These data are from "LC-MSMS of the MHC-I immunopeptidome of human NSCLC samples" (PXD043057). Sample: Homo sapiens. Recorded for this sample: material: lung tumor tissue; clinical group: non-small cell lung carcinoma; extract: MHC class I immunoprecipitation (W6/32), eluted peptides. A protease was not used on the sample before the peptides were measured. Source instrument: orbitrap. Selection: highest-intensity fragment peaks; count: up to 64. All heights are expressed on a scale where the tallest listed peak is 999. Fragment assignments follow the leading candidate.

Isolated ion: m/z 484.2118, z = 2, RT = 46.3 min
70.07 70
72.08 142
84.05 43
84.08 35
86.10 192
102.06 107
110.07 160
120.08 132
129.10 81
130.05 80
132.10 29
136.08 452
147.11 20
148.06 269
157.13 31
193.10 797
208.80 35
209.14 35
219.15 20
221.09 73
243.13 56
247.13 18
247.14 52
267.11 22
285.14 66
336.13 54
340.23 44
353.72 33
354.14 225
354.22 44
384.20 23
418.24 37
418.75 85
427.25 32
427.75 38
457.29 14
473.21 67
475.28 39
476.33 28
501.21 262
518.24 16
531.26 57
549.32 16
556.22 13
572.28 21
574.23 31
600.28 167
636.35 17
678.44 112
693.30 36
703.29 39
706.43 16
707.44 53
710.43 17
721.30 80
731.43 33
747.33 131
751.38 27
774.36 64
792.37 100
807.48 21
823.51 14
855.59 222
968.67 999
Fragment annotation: 72.08 imm V | 84.05 imm E-H2O | 102.06 imm E | 110.07 imm H | 120.08 imm F | 130.05 y1-H2O | 136.08 imm Y | 148.06 y1 | 193.10 a2 | 221.09 b2 | 247.13 y2 | 336.13 SEH-H2O internal | 354.14 SEH internal | 384.20 HFV internal | 501.21 SEHF internal | 531.26 y4 | 556.22 b5-H2O | 574.23 b5 | 693.30 a6 | 703.29 b6-H2O | 721.30 b6 | 747.33 y6
Putative IDs:
* GYSEHFVE (high, 98%)
Modifications: none; Formula: C44H58N10O15; Calculated mass: 966.4083 Da; Precursor mass error: +0.8 ppm; Cleavages seen: 5 of 7; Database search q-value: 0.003; Precursor neutral mass: 966.409 Da